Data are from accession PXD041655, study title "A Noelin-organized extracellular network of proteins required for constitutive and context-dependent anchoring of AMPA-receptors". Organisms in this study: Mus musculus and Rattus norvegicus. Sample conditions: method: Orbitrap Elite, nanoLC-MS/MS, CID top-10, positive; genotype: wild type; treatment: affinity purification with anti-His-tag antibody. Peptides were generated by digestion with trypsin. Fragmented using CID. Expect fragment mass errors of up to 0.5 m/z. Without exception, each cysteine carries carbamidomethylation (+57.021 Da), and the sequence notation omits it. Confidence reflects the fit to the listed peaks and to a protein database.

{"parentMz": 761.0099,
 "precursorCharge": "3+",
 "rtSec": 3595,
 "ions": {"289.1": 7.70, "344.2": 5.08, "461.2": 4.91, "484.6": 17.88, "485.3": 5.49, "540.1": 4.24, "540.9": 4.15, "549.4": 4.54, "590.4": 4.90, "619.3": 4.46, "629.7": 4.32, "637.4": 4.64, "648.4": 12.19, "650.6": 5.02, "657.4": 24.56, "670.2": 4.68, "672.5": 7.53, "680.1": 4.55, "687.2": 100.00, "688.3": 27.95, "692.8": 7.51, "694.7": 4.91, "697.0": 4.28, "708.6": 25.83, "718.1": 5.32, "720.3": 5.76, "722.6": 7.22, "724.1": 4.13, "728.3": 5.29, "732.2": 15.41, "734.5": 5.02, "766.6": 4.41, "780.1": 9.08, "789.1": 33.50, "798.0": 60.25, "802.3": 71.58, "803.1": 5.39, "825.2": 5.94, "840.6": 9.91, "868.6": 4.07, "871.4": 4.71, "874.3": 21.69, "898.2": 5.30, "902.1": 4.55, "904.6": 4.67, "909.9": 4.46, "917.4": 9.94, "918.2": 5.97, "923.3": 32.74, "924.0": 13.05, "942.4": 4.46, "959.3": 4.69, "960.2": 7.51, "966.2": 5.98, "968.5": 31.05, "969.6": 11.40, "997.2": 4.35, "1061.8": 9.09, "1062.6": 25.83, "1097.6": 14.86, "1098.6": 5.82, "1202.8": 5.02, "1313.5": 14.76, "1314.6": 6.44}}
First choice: TSGSRFGSWMTDPLAPEGDNR
Confidence: fairly high
Mods: none
Theoretical neutral mass: 2280.0229 Da
Observed mass: 2280.008 Da
Marked peaks: y2 (289.1), y6^2+ (344.2), y4 (461.2), y9^2+ (484.6), b10^2+ (549.4), b6-NH3 (619.3), b12-H2O^2+ (648.4), b12^2+ (657.4), y6-NH3 (670.2), y6 (687.2), y6 iso1 (688.3), b15-H2O^2+ (789.1), b15^2+ (798.0), y8 (871.4), y9 (968.5), y9 iso1 (969.6), b10 (1097.6), b10 iso1 (1098.6), b12 (1313.5), b12 iso1 (1314.6)